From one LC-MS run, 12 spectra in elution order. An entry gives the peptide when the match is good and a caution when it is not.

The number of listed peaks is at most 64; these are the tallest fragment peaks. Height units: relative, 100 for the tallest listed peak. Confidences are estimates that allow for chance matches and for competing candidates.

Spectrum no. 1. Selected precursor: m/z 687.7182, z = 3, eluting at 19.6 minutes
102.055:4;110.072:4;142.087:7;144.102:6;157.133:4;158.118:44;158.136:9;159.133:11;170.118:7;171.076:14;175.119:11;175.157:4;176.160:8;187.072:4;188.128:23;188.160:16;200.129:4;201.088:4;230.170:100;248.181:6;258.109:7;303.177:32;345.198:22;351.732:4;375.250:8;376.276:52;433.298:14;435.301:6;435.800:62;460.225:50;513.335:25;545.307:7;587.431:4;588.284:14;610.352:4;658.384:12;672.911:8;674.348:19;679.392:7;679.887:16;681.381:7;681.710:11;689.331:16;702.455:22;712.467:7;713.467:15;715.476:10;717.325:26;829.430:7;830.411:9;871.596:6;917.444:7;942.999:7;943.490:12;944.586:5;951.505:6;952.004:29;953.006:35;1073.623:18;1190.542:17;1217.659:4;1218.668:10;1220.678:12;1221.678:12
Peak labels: 376.276 y1; 513.335 y2; 435.800 y3^2; 345.198 b1; 460.225 b2; 588.284 b3; 717.325 b4; 830.411 b5; 917.444 b6; 1190.542 b9; 689.331 a4; 681.381 precursor-H2O^3; 681.710 precursor-NH3^3; 610.352 internal DK(+229.16)H; 102.055 Imm-E; 110.072 Imm-H; 230.170 cleaved tag
Sequences that fit:
  (+229.16)-DDQEISASDK(+229.16)HK(+229.16) selected as M+1: 99%
PTMs: a TMT 6/10/11-plex tag on the N-terminus, a TMT 6/10/11-plex tag on K10 and a TMT 6/10/11-plex tag on K12
Bond coverage: 9 of 11
Protein: Titin (Ttn, A2ASS6)
Residues whose order the peaks leave open: A7-D9

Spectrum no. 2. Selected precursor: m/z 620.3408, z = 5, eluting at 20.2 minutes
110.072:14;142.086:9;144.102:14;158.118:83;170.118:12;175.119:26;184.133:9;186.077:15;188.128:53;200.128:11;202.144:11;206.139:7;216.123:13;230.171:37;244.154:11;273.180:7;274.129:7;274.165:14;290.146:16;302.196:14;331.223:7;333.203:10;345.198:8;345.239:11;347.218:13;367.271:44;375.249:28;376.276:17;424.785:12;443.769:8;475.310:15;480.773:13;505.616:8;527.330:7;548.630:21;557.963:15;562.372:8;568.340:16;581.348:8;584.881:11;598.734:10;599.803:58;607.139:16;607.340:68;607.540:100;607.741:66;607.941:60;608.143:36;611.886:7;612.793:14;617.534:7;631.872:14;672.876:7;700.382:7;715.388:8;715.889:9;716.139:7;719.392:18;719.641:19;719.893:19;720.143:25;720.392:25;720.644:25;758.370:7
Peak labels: 376.276 y1; 367.271 y2^2; 424.785 y3^2; 475.310 y4^2; 345.198 b1; 480.773 b4^2; 557.963 b10^3; 607.340 precursor-CH4SO^5; 230.171 cleaved tag; 607.540 precursor-CH4SO^5 iso1; 607.741 precursor-CH4SO^5 iso2; 607.941 precursor-CH4SO^5 iso3
Sequences that fit:
  (+229.16)-DK(+229.16)EEQRPSNEVTM(+15.99)ETDK(+229.16)K(+229.16) selected as M+1: 65%
  (+229.16)-DK(+229.16)EEQRP(+15.99)SNEVTMETDK(+229.16)K(+229.16) selected as M+1: 5%
These differ only in where the modification sits.

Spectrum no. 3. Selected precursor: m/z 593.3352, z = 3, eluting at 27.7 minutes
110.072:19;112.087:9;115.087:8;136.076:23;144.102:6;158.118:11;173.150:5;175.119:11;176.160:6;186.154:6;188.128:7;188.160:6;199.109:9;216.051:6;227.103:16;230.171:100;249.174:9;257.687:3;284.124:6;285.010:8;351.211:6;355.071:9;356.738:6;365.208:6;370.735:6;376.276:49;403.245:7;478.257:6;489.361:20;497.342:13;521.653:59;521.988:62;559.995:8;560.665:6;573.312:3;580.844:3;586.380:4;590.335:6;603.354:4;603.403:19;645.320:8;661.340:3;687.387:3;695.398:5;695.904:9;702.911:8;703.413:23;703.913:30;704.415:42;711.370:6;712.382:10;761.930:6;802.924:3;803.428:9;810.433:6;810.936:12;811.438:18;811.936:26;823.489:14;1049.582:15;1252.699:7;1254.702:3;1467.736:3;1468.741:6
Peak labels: 376.276 y1; 489.361 y2; 603.403 y3; 823.489 y5; 1049.582 y7; 573.312 b2; 365.208 b3^2; 478.257 b5^2; 645.320 b8^2; 586.380 y3-NH3; 712.382 b3-NH3; 284.124 internal PEG; 112.087 Imm-R-NH3; 136.076 Imm-Y; 230.171 cleaved tag
Sequences that fit:
  (+229.16)-DK(+100.02)RPEGYNLK(+229.16): 90%
PTMs: a TMT 6/10/11-plex tag on the N-terminus, succinylation on K2 and a TMT 6/10/11-plex tag on K10
Bond coverage: 6 of 9
Residues whose order the peaks leave open: D1-K2, P4-E5, G6-Y7

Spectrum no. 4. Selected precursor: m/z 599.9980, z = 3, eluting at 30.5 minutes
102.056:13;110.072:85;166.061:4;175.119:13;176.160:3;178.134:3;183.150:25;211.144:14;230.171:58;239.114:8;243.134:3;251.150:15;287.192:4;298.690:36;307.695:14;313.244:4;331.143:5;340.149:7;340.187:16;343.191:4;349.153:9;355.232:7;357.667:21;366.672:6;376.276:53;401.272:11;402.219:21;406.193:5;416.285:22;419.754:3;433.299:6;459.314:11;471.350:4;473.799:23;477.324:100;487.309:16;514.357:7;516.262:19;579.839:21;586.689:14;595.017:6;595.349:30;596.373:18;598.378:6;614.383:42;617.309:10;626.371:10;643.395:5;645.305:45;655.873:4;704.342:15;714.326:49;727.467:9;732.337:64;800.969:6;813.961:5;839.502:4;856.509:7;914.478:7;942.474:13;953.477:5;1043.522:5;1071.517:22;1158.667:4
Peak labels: 376.276 y1; 477.324 y2; 614.383 y3; 307.695 y3^2; 727.467 y4; 856.509 y5; 287.192 b1; 402.219 b2; 516.262 b3; 645.305 b4; 732.337 b5; 942.474 b7; 1071.517 b8; 459.314 y2-H2O; 596.373 y3-H2O; 298.690 y3-H2O^2; 355.232 y4-H2O^2; 419.754 y5-H2O^2; 714.326 b5-H2O; 617.309 a4; 704.342 a5; 914.478 a7; 1043.522 a8; 183.150 internal PI-CO; 211.144 internal PI; 239.114 internal HT; 243.134 internal IE; 251.150 internal LH; 340.187 internal PIE; 102.056 Imm-E; 110.072 Imm-H; 230.171 cleaved tag
Sequences that fit:
  (+229.16)-GDNQ(+0.98)SPIELHTK(+229.16): 98%
PTMs: a TMT 6/10/11-plex tag on the N-terminus, deamidation on Q4 and a TMT 6/10/11-plex tag on K12
Bond coverage: 10 of 11
Protein: Carbonic anhydrase 3 (Ca3, P16015)
Residues whose order the peaks leave open: P6-I7

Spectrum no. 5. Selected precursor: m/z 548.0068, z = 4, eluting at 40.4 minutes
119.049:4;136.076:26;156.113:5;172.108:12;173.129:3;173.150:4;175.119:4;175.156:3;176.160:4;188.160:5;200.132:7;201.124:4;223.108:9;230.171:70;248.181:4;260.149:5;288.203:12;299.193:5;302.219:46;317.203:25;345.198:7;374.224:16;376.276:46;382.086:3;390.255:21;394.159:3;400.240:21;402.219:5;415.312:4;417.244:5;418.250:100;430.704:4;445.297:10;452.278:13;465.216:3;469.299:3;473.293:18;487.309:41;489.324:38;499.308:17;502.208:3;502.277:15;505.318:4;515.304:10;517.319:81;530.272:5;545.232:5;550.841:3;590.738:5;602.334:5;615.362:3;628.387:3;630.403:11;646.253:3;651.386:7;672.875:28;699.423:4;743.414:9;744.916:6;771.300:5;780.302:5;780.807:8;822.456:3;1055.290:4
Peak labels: 376.276 y1; 430.704 y5^2; 590.738 y7^2; 780.302 y10^2; 317.203 b1; 418.250 b2; 517.319 b3; 630.403 b4; 502.208 y6-NH3^2; 646.253 y8-H2O^2; 771.300 y10-H2O^2; 400.240 b2-H2O; 499.308 b3-H2O; 699.423 b5-H2O; 390.255 a2; 489.324 a3; 173.129 internal TV-CO; 201.124 internal TV; 136.076 Imm-Y; 230.171 cleaved tag; 780.807 y10^2 iso1
Sequences that fit:
  (+229.16)-STVISYEC(+57.02)C(+57.02)PGYEK(+229.16) and a calcium ion in place of two protons (+37.947 Da), position not fixed by the fragments: 90%
Protein: Transforming growth factor-beta-induced protein ig-h3 (Tgfbi, P82198)

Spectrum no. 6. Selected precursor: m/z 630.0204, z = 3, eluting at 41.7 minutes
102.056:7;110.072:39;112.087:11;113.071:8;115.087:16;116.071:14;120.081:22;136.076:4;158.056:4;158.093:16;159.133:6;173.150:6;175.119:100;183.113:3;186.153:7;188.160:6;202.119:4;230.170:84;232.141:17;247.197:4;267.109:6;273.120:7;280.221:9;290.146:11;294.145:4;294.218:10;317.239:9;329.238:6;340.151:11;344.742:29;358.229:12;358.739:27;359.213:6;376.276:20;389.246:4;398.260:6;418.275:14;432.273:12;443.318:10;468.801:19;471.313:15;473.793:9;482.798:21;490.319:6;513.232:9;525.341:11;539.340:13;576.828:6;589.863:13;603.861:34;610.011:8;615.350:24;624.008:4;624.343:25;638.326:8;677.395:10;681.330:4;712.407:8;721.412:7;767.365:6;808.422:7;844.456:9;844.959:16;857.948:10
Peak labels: 175.119 y1; 290.146 y2; 294.218 b1^2; 358.739 b2^2; 432.273 b3^2; 482.798 b4^2; 539.340 b5^2; 603.861 b6^2; 677.395 b7^2; 158.093 y1-NH3; 273.120 y2-NH3; 473.793 b4-H2O^2; 102.056 Imm-E; 112.087 Imm-R-NH3; 120.081 Imm-F; 230.170 cleaved tag
Sequences that fit:
  (+229.16)-K(+229.16)EFTLEFSRDR selected as M+2: 90%
PTMs: a TMT 6/10/11-plex tag on the N-terminus and a TMT 6/10/11-plex tag on K1
Bond coverage: 9 of 10
Residues whose order the peaks leave open: S8-R9

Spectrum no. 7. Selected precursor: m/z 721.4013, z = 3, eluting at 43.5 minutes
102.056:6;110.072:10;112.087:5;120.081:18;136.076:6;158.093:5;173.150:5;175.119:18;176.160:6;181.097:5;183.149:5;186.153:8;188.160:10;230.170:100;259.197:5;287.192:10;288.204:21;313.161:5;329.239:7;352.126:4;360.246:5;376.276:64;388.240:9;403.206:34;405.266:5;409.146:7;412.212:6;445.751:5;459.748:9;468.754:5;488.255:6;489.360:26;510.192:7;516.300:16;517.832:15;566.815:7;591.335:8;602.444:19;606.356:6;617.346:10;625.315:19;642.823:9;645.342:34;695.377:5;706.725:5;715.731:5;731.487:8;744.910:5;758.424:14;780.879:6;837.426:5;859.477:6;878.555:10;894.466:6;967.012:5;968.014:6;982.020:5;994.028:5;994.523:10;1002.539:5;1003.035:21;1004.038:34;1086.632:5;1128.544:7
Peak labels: 376.276 y1; 489.360 y2; 602.444 y3; 731.487 y4; 878.555 y5; 517.832 y6^2; 287.192 b1; 388.240 b2; 516.300 b3; 645.342 b4; 758.424 b5; 859.477 b6; 1128.544 b9; 642.823 b10^2; 780.879 b12^2; 837.426 b13^2; 259.197 a1; 360.246 a2; 617.346 a4; 715.731 precursor-NH3^3; 102.056 Imm-E; 112.087 Imm-R-NH3; 120.081 Imm-F; 230.170 cleaved tag
Sequences that fit:
  (+229.16)-GTQEITGD(-18.01)DRFELIK(+229.16): 45%
  (+229.16)-GTQEITGDD(-18.01)RFELIK(+229.16): 45%
These differ only in where the modification sits.
Protein: Titin (Ttn, A2ASS6)

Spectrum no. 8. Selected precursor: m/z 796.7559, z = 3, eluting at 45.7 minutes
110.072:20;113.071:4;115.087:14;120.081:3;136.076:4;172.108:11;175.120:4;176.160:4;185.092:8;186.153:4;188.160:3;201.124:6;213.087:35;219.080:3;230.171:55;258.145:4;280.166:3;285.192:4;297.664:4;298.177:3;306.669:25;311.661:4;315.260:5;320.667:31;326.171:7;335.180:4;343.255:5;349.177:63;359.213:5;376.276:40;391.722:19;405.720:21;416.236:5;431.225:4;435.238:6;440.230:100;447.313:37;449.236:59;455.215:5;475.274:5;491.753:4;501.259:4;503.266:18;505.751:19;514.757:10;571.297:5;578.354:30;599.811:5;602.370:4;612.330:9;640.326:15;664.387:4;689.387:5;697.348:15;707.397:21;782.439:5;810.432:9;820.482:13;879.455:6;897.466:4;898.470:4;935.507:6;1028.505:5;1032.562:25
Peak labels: 376.276 y1; 447.313 y2; 578.354 y3; 707.397 y4; 820.482 y5; 935.507 y6; 1032.562 y7; 359.213 b1; 416.236 b2; 503.266 b3; 640.326 b4; 320.667 b4^2; 697.348 b5; 349.177 b5^2; 810.432 b6; 405.720 b6^2; 897.466 b7; 449.236 b7^2; 1028.505 b8; 514.757 b8^2; 571.297 b9^2; 599.811 b10^2; 689.387 y4-H2O; 311.661 b4-H2O^2; 879.455 b7-H2O; 440.230 b7-H2O^2; 505.751 b8-H2O^2; 475.274 a3; 612.330 a4; 782.439 a6; 185.092 internal PD-CO; 201.124 internal LS; 213.087 internal PD; 219.080 internal SM; 258.145 internal GLS; 326.171 internal PDI; 455.215 internal PDIE; 110.072 Imm-H; 230.171 cleaved tag; 898.470 b7 iso1
Sequences that fit:
  (+229.16)-EGSHGLSMLGRPDIEMAK(+229.16) selected as M+2: 90%
PTMs: a TMT 6/10/11-plex tag on the N-terminus and a TMT 6/10/11-plex tag on K18
Bond coverage: 17 of 17
Protein: Nebulin (Neb, A0A571BF58)
Residues whose order the peaks leave open: none

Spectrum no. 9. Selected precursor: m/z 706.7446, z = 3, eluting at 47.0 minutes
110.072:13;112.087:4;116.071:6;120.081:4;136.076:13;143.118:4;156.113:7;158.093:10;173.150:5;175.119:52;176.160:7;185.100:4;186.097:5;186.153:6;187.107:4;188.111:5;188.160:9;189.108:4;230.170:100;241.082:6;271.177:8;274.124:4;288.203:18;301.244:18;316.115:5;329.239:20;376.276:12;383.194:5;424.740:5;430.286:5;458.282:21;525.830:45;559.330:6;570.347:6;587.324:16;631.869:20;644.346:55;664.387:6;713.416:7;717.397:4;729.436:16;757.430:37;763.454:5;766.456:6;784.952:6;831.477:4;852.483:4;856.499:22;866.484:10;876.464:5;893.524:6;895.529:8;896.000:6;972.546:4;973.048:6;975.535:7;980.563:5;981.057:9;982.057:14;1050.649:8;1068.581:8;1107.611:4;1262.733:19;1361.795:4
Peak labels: 175.119 y1; 288.203 y2; 1050.649 y6; 525.830 y6^2; 1262.733 y8; 631.869 y8^2; 1361.795 y9; 766.456 y11^2; 329.239 b1; 458.282 b2; 587.324 b3; 644.346 b4; 757.430 b5; 856.499 b6; 1068.581 b8; 713.416 b9^2; 784.952 b10^2; 866.484 b11^2; 158.093 y1-NH3; 271.177 y2-NH3; 729.436 y10-NH3^2; 301.244 a1; 430.286 a2; 559.330 a3; 316.115 internal EEG; 570.347 internal PDK(+229.16); 664.387 internal K(+229.16)E(+14.02)Y; 763.454 internal K(+229.16)E(+14.02)YV; 876.464 internal PDK(+229.16)E(+14.02)Y; 975.535 internal PDK(+229.16)E(+14.02)YV; 112.087 Imm-R-NH3; 136.076 Imm-Y; 230.170 cleaved tag
Sequences that fit:
  (+229.16)-VEEGIVPDK(+229.16)E(+14.02)YVLR: 90%
PTMs: a TMT 6/10/11-plex tag on the N-terminus, a TMT 6/10/11-plex tag on K9 and methylation on E10
Bond coverage: 12 of 13
Protein: Titin (Ttn, A2ASS6)
Residues whose order the peaks leave open: P7-D8

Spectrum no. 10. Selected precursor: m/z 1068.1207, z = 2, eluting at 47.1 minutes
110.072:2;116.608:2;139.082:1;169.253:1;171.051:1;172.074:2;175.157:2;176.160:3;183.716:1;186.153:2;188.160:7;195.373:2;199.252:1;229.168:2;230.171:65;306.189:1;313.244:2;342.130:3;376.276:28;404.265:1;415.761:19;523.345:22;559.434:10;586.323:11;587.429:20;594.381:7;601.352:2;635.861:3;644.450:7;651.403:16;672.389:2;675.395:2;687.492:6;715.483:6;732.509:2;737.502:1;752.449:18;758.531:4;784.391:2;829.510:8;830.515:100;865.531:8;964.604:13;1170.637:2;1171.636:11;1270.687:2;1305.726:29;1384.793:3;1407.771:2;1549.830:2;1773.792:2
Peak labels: 376.276 y1; 523.345 y2; 594.381 y3; 651.403 y4; 752.449 y5; 865.531 y6; 964.604 y7; 1305.726 y10; 587.429 b1; 644.450 b2; 715.483 b3; 830.515 b4; 1171.636 b7; 586.323 b7^2; 635.861 b8^2; 559.434 a1; 687.492 a3; 342.130 internal DPE; 230.171 cleaved tag
Sequences that fit:
  (+229.16)-K(+229.16)GADPEDVITGAFK(+229.16): 99%
PTMs: a TMT 6/10/11-plex tag on the N-terminus, a TMT 6/10/11-plex tag on K1 and a TMT 6/10/11-plex tag on K14
Bond coverage: 11 of 13
Residues whose order the peaks leave open: P5-D7

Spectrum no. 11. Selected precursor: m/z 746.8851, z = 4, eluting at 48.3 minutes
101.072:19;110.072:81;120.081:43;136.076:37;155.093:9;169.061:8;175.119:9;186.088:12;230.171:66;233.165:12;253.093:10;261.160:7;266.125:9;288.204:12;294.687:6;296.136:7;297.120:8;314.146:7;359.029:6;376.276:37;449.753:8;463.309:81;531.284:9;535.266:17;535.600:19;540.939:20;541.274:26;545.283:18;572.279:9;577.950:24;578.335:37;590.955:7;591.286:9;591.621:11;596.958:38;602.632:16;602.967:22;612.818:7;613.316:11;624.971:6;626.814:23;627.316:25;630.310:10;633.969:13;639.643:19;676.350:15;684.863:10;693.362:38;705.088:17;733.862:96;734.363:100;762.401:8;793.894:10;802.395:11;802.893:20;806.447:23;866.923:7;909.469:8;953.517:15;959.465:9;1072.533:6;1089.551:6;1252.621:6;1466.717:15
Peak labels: 376.276 y1; 463.309 y2; 578.335 y3; 693.362 y4; 806.447 y5; 953.517 y6; 1089.551 b6; 545.283 b6^2; 1252.621 b7; 626.814 b7^2; 676.350 b8^2; 1466.717 b9; 733.862 b9^2; 802.395 b10^2; 535.266 b10^3; 577.950 b11^3; 596.958 b12^3; 639.643 b13^3; 762.401 b4-NH3; 909.469 b5-NH3; 1072.533 b6-NH3; 186.088 internal QG; 233.165 internal LF-CO; 253.093 internal DH; 261.160 internal LF; 266.125 internal HQ; 314.146 internal QGQ; 101.072 Imm-Q; 110.072 Imm-H; 120.081 Imm-F; 136.076 Imm-Y; 230.171 cleaved tag; 535.600 b10^3 iso1; 627.316 b7^2 iso1; 734.363 b9^2 iso1; 802.893 b10^2 iso1
Sequences that fit:
  (+229.16)-TREYFYYVDHQGQLFLDDSK(+229.16) selected as M+2: 98%
PTMs: a TMT 6/10/11-plex tag on the N-terminus and a TMT 6/10/11-plex tag on K20
Bond coverage: 14 of 19
Protein: UPF0598 protein C8orf82 homolog (Q8VE95)
Residues whose order the peaks leave open: T1-Y6

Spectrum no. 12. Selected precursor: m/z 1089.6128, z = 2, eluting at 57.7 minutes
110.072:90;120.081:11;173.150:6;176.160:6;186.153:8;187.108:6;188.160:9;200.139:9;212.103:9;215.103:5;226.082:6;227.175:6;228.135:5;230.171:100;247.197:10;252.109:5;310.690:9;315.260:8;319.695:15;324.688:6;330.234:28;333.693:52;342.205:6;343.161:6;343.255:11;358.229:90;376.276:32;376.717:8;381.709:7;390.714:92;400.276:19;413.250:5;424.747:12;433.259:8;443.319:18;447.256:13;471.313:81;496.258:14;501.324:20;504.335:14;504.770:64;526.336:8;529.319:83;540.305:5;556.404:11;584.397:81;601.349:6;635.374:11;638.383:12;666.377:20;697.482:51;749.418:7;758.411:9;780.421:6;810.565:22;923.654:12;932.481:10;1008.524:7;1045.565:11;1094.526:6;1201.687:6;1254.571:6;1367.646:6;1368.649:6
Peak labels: 376.276 y1; 504.335 y2; 635.374 y3; 749.418 y4; 1094.526 y7; 1254.571 y8; 1367.646 y9; 358.229 b1; 471.313 b2; 584.397 b3; 697.482 b4; 810.565 b5; 923.654 b6; 330.234 a1; 443.319 a2; 556.404 a3; 230.171 cleaved tag; 1368.649 y9 iso1
Sequences that fit:
  (+229.16)-QLLLLLC(+57.02)SEENMQK(+229.16) selected as M+1: 99%
PTMs: a TMT 6/10/11-plex tag on the N-terminus, carbamidomethylation on C7 and a TMT 6/10/11-plex tag on K14
Bond coverage: 11 of 13
Protein: Leucine-rich PPR motif-containing protein, mitochondrial (Lrpprc, Q6PB66)
Residues whose order the peaks leave open: S8-E10

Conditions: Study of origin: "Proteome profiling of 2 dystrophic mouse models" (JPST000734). The sample was prepared from Mus musculus. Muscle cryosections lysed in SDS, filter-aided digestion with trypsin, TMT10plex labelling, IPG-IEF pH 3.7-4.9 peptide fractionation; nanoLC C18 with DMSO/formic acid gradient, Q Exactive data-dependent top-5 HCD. Experimental condition: strain: C57BL/6 background; material: tibialis anterior muscle; health: mixed: healthy and Duchenne muscular dystrophy models; time: 80 weeks of age; multiplexed genotypes: wild type, mdx, mdx52 (3 mice each); fraction: IEF fraction 58. enzyme=trypsin. Fragment spectra were generated by HCD and measured on Q Exactive.